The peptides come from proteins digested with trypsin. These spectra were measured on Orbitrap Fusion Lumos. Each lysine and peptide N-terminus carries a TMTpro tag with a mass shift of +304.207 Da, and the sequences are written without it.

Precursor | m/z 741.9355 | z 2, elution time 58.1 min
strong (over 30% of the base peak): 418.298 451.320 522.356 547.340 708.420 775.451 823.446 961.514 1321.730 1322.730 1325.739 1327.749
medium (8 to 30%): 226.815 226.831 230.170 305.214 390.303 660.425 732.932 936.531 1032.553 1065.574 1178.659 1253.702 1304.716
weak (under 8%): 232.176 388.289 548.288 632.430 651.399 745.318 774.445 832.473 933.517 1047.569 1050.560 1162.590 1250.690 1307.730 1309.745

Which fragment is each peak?
305.214 cleaved tag, 390.303 a1, 418.298 b1, 451.320 y1, 522.356 y2, 547.340 b2, 632.430 a3, 651.399 y3, 660.425 b3, 708.420 y4, 732.932 parent-H2O^2, 775.451 b4, 823.446 y5, 832.473 b5, 933.517 a6, 936.531 y6, 961.514 b6, 1032.553 b7, 1047.569 y7-H2O, 1065.574 y7

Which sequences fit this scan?
IEIDGEAK
Conf.: very strong, 99%

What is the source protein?
Putative exported protein (Bd3088, Q6MIR2), residues 184 to 191.